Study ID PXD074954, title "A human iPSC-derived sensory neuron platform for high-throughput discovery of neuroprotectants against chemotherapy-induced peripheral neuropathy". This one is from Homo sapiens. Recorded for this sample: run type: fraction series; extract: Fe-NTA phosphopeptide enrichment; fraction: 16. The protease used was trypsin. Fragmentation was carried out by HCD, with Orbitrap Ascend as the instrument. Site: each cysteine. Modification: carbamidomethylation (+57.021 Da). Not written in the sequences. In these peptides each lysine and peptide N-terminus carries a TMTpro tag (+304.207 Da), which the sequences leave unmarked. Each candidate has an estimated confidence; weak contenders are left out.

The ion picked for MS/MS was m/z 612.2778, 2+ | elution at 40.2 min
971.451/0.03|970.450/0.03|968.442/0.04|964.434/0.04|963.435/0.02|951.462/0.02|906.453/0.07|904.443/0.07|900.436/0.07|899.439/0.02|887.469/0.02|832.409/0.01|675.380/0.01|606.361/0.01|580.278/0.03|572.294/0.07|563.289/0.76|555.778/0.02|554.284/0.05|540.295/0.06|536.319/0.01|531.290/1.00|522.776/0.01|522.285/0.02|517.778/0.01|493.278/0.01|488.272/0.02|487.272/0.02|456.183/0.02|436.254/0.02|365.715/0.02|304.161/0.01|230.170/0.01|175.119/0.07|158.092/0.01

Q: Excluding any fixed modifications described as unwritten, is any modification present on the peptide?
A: Yes, the following: phosphorylation on S4 and oxidation on M5.

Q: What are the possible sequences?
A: MGLS[Phospho]M[Oxidation]ER (prob. 99%)

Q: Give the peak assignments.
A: 563.289: parent-H3PO4^2; 175.119: y1; 580.278: parent-CH4SO^2; 436.254: b1; 951.462: b6-H3PO4; 493.278: b2; 606.361: b3; 675.380: b4-H3PO4; 158.092: y1-NH3; 304.161: y2